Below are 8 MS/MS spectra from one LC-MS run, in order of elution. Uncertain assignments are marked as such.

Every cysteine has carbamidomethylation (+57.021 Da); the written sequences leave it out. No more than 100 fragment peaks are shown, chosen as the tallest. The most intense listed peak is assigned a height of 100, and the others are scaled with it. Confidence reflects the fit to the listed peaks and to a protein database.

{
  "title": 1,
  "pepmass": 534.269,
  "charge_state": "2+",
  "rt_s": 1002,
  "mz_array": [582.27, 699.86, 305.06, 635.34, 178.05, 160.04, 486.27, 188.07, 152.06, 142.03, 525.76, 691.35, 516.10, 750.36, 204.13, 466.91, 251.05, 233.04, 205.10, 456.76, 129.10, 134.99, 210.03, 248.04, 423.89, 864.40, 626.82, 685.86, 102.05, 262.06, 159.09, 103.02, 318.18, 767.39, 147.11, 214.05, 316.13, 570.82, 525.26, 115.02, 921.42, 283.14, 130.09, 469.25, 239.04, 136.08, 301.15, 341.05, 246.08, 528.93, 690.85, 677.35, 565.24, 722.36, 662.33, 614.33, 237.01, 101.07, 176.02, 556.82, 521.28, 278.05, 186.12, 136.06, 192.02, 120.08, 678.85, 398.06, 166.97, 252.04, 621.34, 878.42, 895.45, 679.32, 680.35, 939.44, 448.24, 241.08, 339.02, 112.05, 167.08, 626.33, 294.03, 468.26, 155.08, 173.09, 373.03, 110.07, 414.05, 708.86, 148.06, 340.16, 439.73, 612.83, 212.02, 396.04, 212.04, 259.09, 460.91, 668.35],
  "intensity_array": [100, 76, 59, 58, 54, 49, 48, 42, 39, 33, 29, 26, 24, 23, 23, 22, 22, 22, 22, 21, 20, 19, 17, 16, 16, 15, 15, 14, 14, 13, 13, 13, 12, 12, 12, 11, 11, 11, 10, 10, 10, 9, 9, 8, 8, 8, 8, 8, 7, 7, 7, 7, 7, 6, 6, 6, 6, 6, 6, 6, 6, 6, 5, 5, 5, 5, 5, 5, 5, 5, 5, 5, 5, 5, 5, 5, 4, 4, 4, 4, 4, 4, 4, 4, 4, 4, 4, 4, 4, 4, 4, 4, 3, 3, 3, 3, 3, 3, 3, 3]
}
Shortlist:
1. RYFDPANGK	0.99
Elemental formula: C48H70N14O14; Monoisotopic mass: 1066.5196 Da; Precursor neutral mass: 1066.523 Da
Fragment assignments: 120.08 -> immonium F; 129.10 -> y1-H2O; 130.09 -> y1-NH3; 136.08 -> immonium Y; 147.11 -> y1; 186.12 -> y2-H2O; 204.13 -> y2; 283.14 -> internal PAN; 301.15 -> y6^2; 318.18 -> y3; 340.16 -> b5^2; 469.25 -> y5-NH3; 486.27 -> y5; 525.26 -> p-H2O^2; 525.76 -> p-NH3^2; 565.24 -> b4-NH3; 582.27 -> b4; 679.32 -> b5; 722.36 -> a6; 750.36 -> b6; 864.40 -> b7; 921.42 -> b8

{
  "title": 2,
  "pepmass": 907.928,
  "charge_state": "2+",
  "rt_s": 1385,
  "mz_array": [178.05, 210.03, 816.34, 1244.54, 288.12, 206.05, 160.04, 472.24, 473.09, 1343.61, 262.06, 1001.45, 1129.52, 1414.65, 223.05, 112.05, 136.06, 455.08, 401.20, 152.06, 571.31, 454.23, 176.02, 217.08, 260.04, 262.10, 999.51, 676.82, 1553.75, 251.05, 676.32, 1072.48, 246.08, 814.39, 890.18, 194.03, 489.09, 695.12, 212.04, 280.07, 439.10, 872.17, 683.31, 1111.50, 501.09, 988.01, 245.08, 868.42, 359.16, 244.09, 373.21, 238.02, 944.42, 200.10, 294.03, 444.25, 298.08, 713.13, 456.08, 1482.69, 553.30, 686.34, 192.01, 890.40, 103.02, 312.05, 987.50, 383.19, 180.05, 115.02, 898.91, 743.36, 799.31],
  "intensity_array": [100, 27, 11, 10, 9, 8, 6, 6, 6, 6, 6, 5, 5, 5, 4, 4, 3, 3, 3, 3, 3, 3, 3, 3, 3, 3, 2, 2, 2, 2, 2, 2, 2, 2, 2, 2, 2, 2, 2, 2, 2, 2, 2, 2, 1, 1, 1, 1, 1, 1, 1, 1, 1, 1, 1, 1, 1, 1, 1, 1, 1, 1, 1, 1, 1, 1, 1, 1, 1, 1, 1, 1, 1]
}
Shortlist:
1. SEALAVDGAGKPGAEEAQD	0.99
Elemental formula: C74H119N21O32; Monoisotopic mass: 1813.8330 Da; Precursor neutral mass: 1813.841 Da
Fragment assignments: 217.08 -> b2; 244.09 -> y2-H2O; 245.08 -> y2-NH3; 262.10 -> y2; 288.12 -> b3; 373.21 -> a4; 383.19 -> b4-H2O; 401.20 -> b4; 444.25 -> a5; 454.23 -> b5-H2O; 472.24 -> b5; 553.30 -> b6-H2O; 571.31 -> b6; 686.34 -> b7; 743.36 -> b8; 799.31 -> y8-NH3; 814.39 -> b9; 816.34 -> y8; 898.91 -> p-H2O^2; 944.42 -> y9; 999.51 -> b11; 1001.45 -> y10; 1072.48 -> y11; 1111.50 -> y12-H2O; 1129.52 -> y12; 1244.54 -> y13; 1343.61 -> y14; 1414.65 -> y15; 1482.69 -> b16; 1553.75 -> b17

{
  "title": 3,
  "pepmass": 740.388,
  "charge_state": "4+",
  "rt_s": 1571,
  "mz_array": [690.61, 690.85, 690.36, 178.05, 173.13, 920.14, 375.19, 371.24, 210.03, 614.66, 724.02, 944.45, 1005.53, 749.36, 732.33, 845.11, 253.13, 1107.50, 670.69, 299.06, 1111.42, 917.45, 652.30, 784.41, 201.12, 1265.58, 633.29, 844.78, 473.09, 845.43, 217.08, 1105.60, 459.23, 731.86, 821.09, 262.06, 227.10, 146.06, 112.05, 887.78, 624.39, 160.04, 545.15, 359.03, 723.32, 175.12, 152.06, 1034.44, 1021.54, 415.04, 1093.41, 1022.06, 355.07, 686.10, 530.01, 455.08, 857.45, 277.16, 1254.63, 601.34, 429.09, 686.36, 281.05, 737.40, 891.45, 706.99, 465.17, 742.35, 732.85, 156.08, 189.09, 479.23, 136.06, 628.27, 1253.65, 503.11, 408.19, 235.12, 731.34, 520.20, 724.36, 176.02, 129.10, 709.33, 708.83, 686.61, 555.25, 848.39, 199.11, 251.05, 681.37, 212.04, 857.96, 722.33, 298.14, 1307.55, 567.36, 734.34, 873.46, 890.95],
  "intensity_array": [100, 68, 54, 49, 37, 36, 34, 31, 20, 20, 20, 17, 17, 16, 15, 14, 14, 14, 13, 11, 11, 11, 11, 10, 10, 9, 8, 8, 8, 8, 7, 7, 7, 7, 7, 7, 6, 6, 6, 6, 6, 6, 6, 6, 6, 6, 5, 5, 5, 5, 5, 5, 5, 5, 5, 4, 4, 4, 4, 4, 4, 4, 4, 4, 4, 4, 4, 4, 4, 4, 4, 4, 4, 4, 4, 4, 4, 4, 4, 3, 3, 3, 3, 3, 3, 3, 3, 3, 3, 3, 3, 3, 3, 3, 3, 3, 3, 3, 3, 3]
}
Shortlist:
1. SLPEAGPGRTLVSSKPQAHGAPAPPSGSAPH	0.90
Elemental formula: C128H204N40O41; Monoisotopic mass: 2957.5108 Da; Precursor neutral mass: 2957.523 Da
Fragment assignments: 156.08 -> y1; 173.13 -> a2; 201.12 -> b2; 235.12 -> y2-H2O; 253.13 -> y2; 298.14 -> internal PEA; 371.24 -> internal RTL; 375.19 -> y8^2; 459.23 -> y10^2; 555.25 -> y6; 624.39 -> internal PGRTLV; 652.30 -> y7; 681.37 -> b21^3; 731.34 -> y8-H2O; 737.40 -> b23^3; 749.36 -> y8; 821.09 -> y26^3; 844.78 -> y27^3; 845.11 -> y27^3 isotope; 887.78 -> y28^3; 890.95 -> y19^2; 891.45 -> y19^2 isotope; 917.45 -> y10; 920.14 -> y29^3; 1021.54 -> b21^2; 1105.60 -> b23^2

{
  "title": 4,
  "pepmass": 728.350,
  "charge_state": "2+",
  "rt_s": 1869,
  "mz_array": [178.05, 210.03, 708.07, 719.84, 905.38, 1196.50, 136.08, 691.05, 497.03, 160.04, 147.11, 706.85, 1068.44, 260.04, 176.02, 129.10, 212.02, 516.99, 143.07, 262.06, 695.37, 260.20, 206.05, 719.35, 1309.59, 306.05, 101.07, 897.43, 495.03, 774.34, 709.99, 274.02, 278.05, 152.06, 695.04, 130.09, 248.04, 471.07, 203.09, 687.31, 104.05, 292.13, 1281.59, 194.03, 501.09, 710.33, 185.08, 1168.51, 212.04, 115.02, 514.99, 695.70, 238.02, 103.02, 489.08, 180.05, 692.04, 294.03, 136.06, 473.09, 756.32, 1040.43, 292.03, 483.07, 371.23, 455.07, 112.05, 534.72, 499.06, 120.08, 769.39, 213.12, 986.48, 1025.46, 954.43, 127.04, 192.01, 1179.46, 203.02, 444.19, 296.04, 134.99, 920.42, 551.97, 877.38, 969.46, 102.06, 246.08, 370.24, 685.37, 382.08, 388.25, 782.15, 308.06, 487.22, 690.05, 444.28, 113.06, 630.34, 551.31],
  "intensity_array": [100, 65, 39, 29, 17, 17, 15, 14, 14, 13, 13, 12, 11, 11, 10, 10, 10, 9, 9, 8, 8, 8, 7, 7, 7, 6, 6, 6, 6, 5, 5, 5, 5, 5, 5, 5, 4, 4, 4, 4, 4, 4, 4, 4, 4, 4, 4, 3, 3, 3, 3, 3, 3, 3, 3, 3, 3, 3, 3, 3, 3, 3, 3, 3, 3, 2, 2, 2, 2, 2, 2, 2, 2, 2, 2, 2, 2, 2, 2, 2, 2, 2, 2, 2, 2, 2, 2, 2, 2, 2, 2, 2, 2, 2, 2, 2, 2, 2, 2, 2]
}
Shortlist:
1. (+43.01)-SRAEAESMYQIK	0.50
2. something else	0.50
Precursor neutral mass: 1454.685 Da
Fragment assignments: 101.07 -> immonium Q; 102.06 -> immonium E; 104.05 -> immonium M; 129.10 -> y1-H2O; 130.09 -> y1-NH3; 136.08 -> immonium Y; 147.11 -> y1; 260.20 -> y2; 370.24 -> y3-H2O; 371.23 -> y3-NH3; 388.25 -> y3; 444.19 -> b8-H2O^2; 487.22 -> b4; 534.72 -> b9^2; 551.31 -> y4; 687.31 -> b6; 719.35 -> p-H2O^2; 719.84 -> p-NH3^2; 756.32 -> b7-H2O; 769.39 -> y6; 774.34 -> b7; 905.38 -> b8; 969.46 -> y8; 1068.44 -> b9; 1168.51 -> a10; 1179.46 -> b10-NH3; 1196.50 -> b10; 1281.59 -> a11; 1309.59 -> b11

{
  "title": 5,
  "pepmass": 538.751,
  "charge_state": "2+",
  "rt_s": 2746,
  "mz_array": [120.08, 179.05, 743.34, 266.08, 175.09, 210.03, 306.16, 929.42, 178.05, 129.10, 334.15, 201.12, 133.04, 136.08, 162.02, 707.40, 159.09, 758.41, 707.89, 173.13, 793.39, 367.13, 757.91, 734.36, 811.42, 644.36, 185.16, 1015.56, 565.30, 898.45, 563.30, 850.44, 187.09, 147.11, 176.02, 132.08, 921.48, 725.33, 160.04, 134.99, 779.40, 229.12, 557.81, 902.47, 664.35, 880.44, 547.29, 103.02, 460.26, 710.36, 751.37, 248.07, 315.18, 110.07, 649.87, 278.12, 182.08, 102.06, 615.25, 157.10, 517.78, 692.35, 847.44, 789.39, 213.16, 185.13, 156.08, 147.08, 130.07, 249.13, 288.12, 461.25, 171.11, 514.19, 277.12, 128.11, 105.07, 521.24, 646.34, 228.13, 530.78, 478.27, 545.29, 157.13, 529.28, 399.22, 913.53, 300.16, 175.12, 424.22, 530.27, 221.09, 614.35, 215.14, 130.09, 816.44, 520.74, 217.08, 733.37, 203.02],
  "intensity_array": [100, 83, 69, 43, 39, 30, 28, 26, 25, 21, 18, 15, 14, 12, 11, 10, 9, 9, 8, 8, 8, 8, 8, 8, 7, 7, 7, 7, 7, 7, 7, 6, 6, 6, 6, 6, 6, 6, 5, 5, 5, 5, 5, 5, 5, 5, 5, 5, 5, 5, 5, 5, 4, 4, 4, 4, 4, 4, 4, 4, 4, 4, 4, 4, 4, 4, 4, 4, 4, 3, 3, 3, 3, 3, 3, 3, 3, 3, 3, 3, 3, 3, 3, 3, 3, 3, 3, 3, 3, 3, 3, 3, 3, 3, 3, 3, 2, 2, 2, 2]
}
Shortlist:
1. FWKTFTSC	0.99
Elemental formula: C51H69N11O13S; Monoisotopic mass: 1075.4797 Da; Precursor neutral mass: 1075.487 Da
Fragment assignments: 120.08 -> immonium F; 133.04 -> immonium C(cam); 159.09 -> immonium W; 179.05 -> y1; 248.07 -> y2-H2O; 266.08 -> y2; 306.16 -> a2; 315.18 -> internal WK; 334.15 -> b2; 367.13 -> y3; 478.27 -> internal KTFT; 514.19 -> y4; 545.29 -> b4-H2O; 563.30 -> b4; 615.25 -> y5; 692.35 -> b5-H2O; 710.36 -> b5; 725.33 -> y6-H2O; 743.34 -> y6; 793.39 -> b6-H2O; 811.42 -> b6; 880.44 -> b7-H2O; 898.45 -> b7; 929.42 -> y7

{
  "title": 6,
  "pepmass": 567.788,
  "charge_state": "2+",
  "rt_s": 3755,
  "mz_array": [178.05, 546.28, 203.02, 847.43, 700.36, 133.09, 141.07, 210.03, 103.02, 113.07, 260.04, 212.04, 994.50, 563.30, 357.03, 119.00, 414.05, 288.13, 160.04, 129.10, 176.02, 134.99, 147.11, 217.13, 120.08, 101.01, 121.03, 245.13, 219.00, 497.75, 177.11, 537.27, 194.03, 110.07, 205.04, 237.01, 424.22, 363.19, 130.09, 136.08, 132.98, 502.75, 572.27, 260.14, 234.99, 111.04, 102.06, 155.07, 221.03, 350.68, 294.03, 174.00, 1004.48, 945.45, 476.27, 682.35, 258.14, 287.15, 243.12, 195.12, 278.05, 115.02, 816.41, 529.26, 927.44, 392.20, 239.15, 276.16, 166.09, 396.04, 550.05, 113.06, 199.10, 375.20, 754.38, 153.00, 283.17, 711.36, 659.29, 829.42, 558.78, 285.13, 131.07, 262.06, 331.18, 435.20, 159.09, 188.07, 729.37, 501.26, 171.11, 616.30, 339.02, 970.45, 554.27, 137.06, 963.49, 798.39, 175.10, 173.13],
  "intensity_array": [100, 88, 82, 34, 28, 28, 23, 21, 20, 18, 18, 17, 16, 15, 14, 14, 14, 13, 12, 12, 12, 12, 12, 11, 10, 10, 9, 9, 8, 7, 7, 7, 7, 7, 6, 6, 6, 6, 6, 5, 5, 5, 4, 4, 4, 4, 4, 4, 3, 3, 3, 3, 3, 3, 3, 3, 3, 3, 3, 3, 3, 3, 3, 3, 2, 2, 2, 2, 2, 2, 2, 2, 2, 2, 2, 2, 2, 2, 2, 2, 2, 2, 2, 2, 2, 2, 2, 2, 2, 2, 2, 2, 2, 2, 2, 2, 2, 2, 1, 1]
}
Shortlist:
1. LENGGTSLSEK	0.99
Elemental formula: C46H79N13O20; Monoisotopic mass: 1133.5564 Da; Precursor neutral mass: 1133.561 Da
Fragment assignments: 102.06 -> immonium E; 129.10 -> y1-H2O; 130.09 -> y1-NH3; 147.11 -> y1; 258.14 -> y2-H2O; 276.16 -> y2; 363.19 -> y3; 476.27 -> y4; 546.28 -> y5-NH3; 558.78 -> p-H2O^2; 563.30 -> y5; 572.27 -> b6; 754.38 -> b8-H2O; 970.45 -> b10-H2O

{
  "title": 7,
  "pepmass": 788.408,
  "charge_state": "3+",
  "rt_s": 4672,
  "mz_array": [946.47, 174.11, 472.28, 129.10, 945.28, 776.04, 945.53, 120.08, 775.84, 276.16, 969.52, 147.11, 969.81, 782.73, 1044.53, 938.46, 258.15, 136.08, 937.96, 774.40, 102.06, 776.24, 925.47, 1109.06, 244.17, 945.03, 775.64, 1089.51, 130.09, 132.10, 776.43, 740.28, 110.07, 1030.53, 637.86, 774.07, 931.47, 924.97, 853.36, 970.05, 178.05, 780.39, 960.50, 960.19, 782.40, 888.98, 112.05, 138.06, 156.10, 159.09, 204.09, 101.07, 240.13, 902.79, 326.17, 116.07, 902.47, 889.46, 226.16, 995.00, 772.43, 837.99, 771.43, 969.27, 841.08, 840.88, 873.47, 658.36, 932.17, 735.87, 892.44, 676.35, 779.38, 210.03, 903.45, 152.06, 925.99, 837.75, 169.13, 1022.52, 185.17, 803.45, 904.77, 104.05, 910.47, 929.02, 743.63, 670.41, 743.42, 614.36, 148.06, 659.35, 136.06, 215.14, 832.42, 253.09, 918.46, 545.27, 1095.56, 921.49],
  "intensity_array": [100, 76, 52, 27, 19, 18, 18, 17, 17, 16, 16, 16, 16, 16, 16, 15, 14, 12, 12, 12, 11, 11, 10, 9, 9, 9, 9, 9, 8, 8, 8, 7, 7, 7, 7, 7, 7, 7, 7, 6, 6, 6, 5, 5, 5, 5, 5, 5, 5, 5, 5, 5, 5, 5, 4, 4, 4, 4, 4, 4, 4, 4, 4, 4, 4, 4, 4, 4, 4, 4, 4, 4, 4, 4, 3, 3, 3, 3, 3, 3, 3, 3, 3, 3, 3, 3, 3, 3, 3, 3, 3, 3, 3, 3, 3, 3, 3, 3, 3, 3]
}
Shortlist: unassigned
Precursor neutral mass: 2362.202 Da

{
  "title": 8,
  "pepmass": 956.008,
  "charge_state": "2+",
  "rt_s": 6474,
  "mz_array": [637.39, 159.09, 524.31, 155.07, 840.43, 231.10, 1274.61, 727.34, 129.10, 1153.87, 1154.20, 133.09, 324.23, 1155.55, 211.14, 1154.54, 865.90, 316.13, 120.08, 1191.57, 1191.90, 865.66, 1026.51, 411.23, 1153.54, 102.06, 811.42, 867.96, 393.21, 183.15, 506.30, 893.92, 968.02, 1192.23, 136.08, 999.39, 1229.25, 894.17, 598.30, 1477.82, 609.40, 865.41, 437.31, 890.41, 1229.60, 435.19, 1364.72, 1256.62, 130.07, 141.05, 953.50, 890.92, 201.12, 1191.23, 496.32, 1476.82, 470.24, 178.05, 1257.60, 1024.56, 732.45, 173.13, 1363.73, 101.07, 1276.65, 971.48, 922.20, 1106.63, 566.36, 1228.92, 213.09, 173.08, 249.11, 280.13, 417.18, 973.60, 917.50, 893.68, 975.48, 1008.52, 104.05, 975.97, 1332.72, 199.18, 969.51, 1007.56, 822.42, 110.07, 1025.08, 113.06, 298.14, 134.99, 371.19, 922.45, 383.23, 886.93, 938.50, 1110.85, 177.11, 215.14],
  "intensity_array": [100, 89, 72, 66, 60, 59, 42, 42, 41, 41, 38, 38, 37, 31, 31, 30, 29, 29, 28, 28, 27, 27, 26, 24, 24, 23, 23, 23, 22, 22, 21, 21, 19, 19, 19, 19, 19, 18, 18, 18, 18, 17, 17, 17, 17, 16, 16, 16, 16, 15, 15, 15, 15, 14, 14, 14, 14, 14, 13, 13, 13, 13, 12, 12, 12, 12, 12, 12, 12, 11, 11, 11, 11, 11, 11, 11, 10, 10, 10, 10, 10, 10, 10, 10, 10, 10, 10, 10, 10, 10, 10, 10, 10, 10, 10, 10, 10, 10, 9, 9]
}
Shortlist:
1. EAPLLLPSWVQELWET	0.99
Elemental formula: C91H135N19O26; Monoisotopic mass: 1909.9826 Da; Precursor neutral mass: 1910.001 Da
Fragment assignments: 101.07 -> immonium Q; 102.06 -> a1; 159.09 -> immonium W; 231.10 -> y2-H2O; 249.11 -> y2; 280.13 -> b3-H2O; 298.14 -> b3; 324.23 -> internal PLL; 383.23 -> a4; 393.21 -> b4-H2O; 411.23 -> b4; 417.18 -> y3-H2O; 435.19 -> y3; 437.31 -> internal PLLL; 470.24 -> internal PSWV; 496.32 -> a5; 506.30 -> b5-H2O; 524.31 -> b5; 598.30 -> internal PSWVQ; 609.40 -> a6; 637.39 -> b6; 727.34 -> internal PSWVQE; 1007.56 -> b9; 1106.63 -> b10; 1257.60 -> y10-NH3; 1274.61 -> y10; 1363.73 -> b12; 1476.82 -> b13; 1477.82 -> b13 isotope

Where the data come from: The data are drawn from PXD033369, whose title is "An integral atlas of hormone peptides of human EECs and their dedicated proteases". The sample was taken from Homo sapiens. Lysates: urea lysis, methanol/chloroform peptide extraction; supernatants acidified. Reduction/alkylation, Oasis HLB SPE. Nano-LC C18 (Poroshell 50 cm), 95 min gradient, Orbitrap Exploris 480 DDA, stepped HCD. Recorded for this sample: genotype: wild type. The digest was prepared with trypsin. Acquisition was done on Orbitrap Exploris 480.